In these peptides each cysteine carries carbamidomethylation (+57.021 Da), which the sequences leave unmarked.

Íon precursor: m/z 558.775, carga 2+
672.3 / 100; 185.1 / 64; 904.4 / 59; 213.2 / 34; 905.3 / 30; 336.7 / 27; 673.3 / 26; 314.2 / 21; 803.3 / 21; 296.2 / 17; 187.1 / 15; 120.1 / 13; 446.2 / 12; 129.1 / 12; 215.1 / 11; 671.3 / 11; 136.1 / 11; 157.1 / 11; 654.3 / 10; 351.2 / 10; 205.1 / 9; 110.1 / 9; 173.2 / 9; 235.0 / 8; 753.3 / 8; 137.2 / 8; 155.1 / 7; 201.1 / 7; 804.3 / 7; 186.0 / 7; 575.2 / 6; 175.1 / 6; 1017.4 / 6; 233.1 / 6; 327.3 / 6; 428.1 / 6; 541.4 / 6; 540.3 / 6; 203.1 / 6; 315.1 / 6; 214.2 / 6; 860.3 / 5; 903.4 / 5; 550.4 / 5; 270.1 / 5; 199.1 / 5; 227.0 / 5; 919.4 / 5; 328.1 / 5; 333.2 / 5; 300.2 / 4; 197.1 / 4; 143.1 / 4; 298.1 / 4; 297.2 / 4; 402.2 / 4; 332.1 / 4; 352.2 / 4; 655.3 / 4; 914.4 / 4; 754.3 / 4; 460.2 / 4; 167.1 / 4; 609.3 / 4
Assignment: VLTMPETCR(+10) 99%
Calculated monoisotopic mass: 1115.5343 Da
From protein: 26S proteasome non-ATPase regulatory subunit 1 (PSMD1, Q99460)
Protein positions: 891-899
Taxon: Homo sapiens
Order not shown by the fragments: T7-R9
Peak annotations: 167.1 -> y1-18; 185.1 -> y1 or a2; 213.2 -> b2; 296.2 -> b3-18; 314.2 -> b3; 336.7 -> y5^2; 402.2 -> y6^2; 428.1 -> y3-18; 446.2 -> y3; 575.2 -> y4; 654.3 -> y5-18; 671.3 -> b6; 672.3 -> y5; 673.3 -> y5 isotope; 803.3 -> y6; 804.3 -> y6 isotope; 904.4 -> y7; 905.3 -> y7 isotope; 914.4 -> b8-18; 1017.4 -> y8

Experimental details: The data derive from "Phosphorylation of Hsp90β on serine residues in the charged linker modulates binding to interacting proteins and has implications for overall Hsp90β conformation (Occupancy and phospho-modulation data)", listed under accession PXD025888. Taxon: Homo sapiens. The experiment used Orbitrap Fusion as its mass spectrometer. Fragments were measured at unit resolution, so match them within 0.5 m/z.